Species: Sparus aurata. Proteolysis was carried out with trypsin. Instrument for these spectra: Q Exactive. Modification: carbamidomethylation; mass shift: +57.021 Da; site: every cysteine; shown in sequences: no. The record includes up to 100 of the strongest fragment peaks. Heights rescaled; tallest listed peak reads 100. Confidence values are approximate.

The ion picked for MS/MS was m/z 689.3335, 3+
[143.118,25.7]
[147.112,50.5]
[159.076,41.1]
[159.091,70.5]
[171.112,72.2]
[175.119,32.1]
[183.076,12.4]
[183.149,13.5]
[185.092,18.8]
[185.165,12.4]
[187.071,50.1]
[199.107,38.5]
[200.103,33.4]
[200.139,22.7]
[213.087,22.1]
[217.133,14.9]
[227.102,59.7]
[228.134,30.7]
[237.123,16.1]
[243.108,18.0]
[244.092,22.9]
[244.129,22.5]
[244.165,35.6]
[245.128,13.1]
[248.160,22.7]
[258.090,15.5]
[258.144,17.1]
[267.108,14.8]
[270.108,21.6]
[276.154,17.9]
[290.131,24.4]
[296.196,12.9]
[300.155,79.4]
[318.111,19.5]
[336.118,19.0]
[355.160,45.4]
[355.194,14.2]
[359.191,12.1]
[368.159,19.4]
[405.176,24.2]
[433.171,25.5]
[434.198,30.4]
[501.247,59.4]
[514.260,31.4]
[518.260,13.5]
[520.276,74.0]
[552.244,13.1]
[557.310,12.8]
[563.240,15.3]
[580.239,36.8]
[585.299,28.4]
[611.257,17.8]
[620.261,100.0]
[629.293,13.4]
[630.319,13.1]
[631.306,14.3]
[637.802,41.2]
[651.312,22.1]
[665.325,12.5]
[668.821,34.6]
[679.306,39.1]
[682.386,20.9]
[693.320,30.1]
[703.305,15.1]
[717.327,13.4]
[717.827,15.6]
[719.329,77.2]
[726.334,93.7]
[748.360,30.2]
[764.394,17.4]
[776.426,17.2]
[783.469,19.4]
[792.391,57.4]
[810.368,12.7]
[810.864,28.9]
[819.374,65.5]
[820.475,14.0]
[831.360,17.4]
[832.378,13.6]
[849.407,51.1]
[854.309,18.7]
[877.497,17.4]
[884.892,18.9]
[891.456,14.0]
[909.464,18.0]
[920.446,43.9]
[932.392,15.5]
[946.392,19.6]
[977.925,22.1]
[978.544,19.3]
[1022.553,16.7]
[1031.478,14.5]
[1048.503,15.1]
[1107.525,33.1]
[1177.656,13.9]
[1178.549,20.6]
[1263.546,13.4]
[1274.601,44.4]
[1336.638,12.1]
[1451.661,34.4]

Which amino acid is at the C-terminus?
Residue: lysine (K).

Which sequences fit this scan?
LPDGYFVPEQATYAHETK (0.99)

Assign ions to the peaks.
y_1 147.112
y_2 248.160
y_4 514.260
y_5 585.299
y_6 748.360
y_7 849.407
y_8 920.446
y_9 1048.503
y_11 1274.601
y_11(2+) 637.802
b_6 693.320
b_7 792.391
y_3-H2O 359.191
y_7-NH3 832.378
y_9-NH3 1031.478
y_11-NH3(2+) 629.293
a_2 183.149
a_6 665.325
a_7 764.394

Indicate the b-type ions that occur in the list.
b6 and b7.

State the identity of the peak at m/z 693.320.
m/z 693.320 = b_6; the first 6 residues (LPDGYF), charge 1+.

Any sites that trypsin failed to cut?
Missed cleavages: none.

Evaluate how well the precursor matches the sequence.
Theoretical m/z 689.3337; mass error -0.3 ppm.